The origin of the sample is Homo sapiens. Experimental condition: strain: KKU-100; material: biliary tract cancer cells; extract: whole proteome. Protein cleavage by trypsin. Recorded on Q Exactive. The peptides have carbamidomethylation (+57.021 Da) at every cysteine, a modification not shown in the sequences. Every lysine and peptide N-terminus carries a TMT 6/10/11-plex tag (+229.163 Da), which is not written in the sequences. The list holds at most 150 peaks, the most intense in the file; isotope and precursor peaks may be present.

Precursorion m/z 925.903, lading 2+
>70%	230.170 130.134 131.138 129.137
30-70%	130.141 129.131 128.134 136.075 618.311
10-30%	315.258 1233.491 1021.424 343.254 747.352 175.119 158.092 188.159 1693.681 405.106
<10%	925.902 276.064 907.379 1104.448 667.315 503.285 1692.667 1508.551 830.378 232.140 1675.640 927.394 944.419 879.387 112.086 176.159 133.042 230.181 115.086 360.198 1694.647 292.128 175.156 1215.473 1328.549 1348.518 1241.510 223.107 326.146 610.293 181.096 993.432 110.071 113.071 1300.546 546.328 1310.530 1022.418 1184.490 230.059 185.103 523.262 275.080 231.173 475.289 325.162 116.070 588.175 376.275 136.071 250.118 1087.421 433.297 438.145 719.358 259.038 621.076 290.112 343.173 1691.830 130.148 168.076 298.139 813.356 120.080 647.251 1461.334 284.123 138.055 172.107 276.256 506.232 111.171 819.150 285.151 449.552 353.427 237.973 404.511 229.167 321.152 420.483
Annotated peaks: 112.086 imm R-NH3, 128.134 reporter, 129.131 reporter, 129.137 reporter, 130.134 reporter, 130.141 reporter, 130.148 reporter, 131.138 reporter, 133.042 imm C(cam), 136.075 imm Y, 158.092 y1-NH3, 175.119 y1, 230.170 intact tag, 231.173 intact tag 13C, 232.140 y2, 275.080 CN internal, 276.064 CD internal, 292.128 YQ internal, 315.258 a1, 343.173 y3-NH3, 343.254 b1, 360.198 y3, 405.106 CDE internal, 438.145 CNY internal, 475.289 a2, 503.285 b2, 506.232 y4-NH3, 523.262 y4, 610.293 y5, 618.311 b3, 667.315 y6, 719.358 a4, 747.352 b4, 813.356 y7-NH3, 830.378 y7, 879.387 a5, 907.379 b5, 925.902 prec²⁺, 944.419 y8, 993.432 a6, 1021.424 b6, 1087.421 y9-NH3, 1104.448 y9, 1184.490 b7, 1215.473 y10-H2O, 1233.491 y10, 1241.510 b8, 1300.546 a9, 1310.530 b9-H2O, 1328.549 b9, 1348.518 y11, 1508.551 y12
ID: ICDECNYGSYQGR
ID confidence: 0.99
Other contenders: none close
PTMs: only the fixed ones; Formula: C73[13C]4H116N21[15N]O27S2; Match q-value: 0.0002; Protein match: PHD finger-like domain-containing protein 5A (PHF5A, Q7RTV0); Position in protein: 45-57; Taxon: Homo sapiens; Precursor neutral mass: 1849.791 Da